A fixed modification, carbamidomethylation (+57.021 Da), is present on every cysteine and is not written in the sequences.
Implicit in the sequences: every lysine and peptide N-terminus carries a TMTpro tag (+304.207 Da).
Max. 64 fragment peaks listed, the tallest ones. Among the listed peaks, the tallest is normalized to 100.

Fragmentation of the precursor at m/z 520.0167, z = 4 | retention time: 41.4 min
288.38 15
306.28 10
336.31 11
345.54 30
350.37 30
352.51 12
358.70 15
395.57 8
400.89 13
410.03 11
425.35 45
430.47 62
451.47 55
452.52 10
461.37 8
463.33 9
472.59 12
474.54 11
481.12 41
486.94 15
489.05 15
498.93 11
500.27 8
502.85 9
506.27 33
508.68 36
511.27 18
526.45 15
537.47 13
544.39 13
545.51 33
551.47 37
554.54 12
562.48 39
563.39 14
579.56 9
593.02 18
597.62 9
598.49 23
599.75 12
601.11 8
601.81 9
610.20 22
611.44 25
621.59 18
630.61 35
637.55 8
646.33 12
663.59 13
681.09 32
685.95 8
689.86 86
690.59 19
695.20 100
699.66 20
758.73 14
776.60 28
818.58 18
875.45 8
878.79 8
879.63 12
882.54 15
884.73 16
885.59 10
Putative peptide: ASVHCLETGEYTHIR
Certainty: firm, 99%
Formula: C83[13C]7H142N24[15N]2O28S; Calculated monoisotopic mass: 2076.0383 Da; Neutral mass: 2076.038 Da
Annotated peaks: {"695.20": "b10²⁺", "689.86": "y11²⁺", "430.47": "b5²⁺", "425.35": "y3", "562.48": "b3", "551.47": "b7²⁺", "630.61": "b9²⁺", "506.27": "y12³⁺", "345.54": "y5²⁺", "350.37": "b4²⁺", "776.60": "b11²⁺", "610.20": "y10²⁺", "818.58": "y6", "526.45": "y4", "486.94": "b6²⁺", "489.05": "y8²⁺", "288.38": "y2", "563.39": "b3+i", "758.73": "y12²⁺", "410.03": "y6²⁺", "463.33": "b2", "685.95": "b10-H2O²⁺", "875.45": "y7"}

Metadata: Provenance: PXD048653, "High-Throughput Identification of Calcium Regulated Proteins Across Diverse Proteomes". Sample origin: Homo sapiens. Conditions of this sample: strain: HEK293T; material: cell lysate, soluble fraction after heating; treatment: thermal gradient 42-62 °C (PISA). Digest: trypsin. Precursors were fragmented using CID; instrument: Orbitrap Eclipse. The fragment scans are low resolution (about ±0.5 m/z).